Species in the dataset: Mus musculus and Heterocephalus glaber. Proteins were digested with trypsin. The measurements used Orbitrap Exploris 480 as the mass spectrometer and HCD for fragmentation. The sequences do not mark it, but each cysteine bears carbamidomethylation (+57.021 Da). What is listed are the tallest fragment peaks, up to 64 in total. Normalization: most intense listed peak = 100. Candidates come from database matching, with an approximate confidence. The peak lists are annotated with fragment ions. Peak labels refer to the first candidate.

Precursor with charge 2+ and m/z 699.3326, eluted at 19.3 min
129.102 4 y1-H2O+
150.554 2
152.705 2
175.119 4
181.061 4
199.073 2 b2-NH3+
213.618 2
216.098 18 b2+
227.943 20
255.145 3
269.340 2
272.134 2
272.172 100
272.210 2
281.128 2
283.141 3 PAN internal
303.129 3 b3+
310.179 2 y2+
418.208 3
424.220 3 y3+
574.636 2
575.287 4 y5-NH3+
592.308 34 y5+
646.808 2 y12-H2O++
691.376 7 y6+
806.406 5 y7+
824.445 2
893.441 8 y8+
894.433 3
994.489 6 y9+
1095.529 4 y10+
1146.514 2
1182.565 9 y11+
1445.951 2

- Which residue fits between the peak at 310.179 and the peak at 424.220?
  The residue matching the gap of 114.041 is asparagine (N), residue mass 114.043.

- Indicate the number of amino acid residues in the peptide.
  13 residues.

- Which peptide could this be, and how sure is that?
  SQSTTSDVPANYK (prob. 99%)

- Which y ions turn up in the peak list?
  y2, y3, y5, y6, y7, y8, y9, y10 and y11.

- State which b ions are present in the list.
  b2 and b3.